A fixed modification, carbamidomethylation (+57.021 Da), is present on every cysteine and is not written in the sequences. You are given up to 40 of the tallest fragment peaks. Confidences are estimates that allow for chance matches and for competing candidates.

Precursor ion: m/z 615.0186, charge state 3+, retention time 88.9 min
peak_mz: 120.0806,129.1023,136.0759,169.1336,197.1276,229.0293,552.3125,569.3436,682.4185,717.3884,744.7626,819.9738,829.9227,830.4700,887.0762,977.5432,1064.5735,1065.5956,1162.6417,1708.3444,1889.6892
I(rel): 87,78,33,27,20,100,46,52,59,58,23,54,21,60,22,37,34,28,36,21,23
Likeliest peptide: KQVVNIPSFIVRLDSQ, 0.90
Modifications: none
Theoretical neutral mass: 1842.0363 Da
Intensity explained: 47%
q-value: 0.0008
Taxon: Homo sapiens
Precursor neutral mass: 1842.034 Da
Order not fixed by the main ion series: K1-N5, V11-Q16
Marked peaks:
b2-H2O++	120.0806
b5-NH3	552.3125
b5	569.3436
b6	682.4185
y6	717.3884
y7	830.4700
y8	977.5432
y9	1064.5735

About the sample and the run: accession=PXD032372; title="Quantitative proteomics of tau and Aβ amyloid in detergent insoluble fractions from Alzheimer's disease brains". Sample origin: Homo sapiens. The sample: material: frontal cortex; clinical group: Alzheimer's disease. The enzyme used for digestion was Lys-N. These are HCD spectra acquired on Orbitrap Eclipse.